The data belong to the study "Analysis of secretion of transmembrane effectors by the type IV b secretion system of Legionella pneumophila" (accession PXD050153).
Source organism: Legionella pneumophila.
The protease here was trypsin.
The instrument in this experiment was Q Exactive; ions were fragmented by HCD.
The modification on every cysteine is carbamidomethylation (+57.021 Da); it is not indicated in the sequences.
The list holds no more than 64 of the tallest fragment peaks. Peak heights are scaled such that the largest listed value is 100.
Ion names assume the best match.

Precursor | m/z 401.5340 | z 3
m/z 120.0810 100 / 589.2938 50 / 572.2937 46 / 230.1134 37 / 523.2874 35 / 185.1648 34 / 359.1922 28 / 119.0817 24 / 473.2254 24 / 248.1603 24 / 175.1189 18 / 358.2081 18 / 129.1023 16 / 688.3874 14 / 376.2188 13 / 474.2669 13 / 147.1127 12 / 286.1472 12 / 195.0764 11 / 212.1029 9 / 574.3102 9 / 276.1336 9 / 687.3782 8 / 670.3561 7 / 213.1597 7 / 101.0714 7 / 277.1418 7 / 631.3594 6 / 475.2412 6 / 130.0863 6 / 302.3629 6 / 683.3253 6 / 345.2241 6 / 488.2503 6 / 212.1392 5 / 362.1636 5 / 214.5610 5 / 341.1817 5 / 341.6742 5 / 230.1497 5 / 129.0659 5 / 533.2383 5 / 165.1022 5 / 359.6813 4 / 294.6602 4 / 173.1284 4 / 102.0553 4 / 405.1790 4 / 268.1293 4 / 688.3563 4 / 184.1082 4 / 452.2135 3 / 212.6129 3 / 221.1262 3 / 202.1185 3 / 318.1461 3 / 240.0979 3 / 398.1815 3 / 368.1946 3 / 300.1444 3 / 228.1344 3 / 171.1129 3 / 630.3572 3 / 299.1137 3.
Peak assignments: {"y1 +K": 147.1127, "y2 +T": 248.1603, "y3 +Q": 376.2188, "y4 +F": 523.2874, "y5 +F": 670.3561, "b3 +M(+15.99)KE": 405.1790, "b4 +Q": 533.2383, "y1-H2O": 129.1023, "y1-NH3": 130.0863, "y2-H2O": 230.1497, "y3-H2O": 358.2081, "y3-NH3": 359.1922, "b2-CH4SO": 212.1392, "b3-CH4SO": 341.1817, "Q immonium": 101.0714, "E immonium": 102.0553, "F immonium": 120.0810}
Proposed peptide: M(+15.99)KEQFFQTK
Certainty: 0.99
Modifications: oxidation on M1; Elemental formula: C54H83N13O16S; Calculated mass: 1201.5801 Da; Mass error: +0.0 ppm; Neutral mass: 1201.580 Da; Stretches of unproven order: M1-E3